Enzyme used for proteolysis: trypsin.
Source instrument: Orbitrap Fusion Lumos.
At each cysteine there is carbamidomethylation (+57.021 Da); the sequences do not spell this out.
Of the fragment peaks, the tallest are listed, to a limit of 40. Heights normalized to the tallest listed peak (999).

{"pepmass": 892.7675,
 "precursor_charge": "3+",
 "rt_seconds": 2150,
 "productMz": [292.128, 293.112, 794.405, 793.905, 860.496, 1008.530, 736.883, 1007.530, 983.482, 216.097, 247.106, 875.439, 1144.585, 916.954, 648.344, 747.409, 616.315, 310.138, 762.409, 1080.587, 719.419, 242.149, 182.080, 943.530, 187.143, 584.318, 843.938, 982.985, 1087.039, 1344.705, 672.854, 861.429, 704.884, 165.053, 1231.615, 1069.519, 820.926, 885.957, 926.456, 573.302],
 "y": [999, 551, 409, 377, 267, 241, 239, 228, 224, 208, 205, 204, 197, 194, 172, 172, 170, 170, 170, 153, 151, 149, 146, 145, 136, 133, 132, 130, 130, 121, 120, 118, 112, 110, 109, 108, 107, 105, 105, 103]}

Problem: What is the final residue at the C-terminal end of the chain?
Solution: Tyrosine (Y)

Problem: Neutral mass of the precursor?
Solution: 2675.281 Da. Working: subtract the proton mass 1.00728 from the m/z, then multiply by 3.

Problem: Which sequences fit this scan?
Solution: RYLTNVLM[Oxidation]HSLQNYTNTSTIQY
ID confidence: secure

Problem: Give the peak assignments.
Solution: 182.08: y1+, 216.10: internal TN, 242.15: internal LQ, 292.13: y2-H2O+, 293.11: y2-NH3+, 310.14: y2+, 616.32: b10++, 648.34: b5+, 672.85: b11++, 719.42: a6+, 736.88: b12++, 747.41: b6+, 793.91: b13++, 794.41: b13++ 13C, 860.50: b7+, 875.44: b14++, 916.95: b15-H2O++, 943.53: b8-CH4SO+, 982.99: b16++, 983.48: b16++ 13C, 1007.53: b8+, 1008.53: b8+ 13C, 1080.59: b9-CH4SO+, 1144.59: b9+, 1231.62: b10+, 1344.71: b11+

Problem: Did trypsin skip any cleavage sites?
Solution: Missed cleavage count: 1; located after R1.